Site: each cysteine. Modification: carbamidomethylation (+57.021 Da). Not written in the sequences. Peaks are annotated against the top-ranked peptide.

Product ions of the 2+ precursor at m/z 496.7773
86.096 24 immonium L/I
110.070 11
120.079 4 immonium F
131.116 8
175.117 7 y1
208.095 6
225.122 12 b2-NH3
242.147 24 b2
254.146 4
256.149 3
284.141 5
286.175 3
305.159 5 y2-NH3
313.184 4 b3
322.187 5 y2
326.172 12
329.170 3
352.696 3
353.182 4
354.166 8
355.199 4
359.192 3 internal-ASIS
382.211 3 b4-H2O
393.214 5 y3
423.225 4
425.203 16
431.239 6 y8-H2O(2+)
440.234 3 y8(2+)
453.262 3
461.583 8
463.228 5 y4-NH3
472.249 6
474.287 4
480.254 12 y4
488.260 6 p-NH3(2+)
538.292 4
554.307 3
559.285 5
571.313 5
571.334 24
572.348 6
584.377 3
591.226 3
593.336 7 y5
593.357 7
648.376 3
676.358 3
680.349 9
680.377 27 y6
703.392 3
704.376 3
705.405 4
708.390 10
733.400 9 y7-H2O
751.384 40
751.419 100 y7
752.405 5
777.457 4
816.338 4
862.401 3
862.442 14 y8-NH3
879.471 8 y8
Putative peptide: LQASISAFR
Probability correct: 0.99
PTMs: none
Molecular formula: C44H73N13O13
Protein match: Inverted formin-2 (INF2, Q27J81)
Location: 869-877
Precursor neutral mass: 991.540 Da
Order taken from the database: none

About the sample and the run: The sample analysed here came from Homo sapiens. Proteins were digested with trypsin. Mass spectrometer: TripleTOF 5600.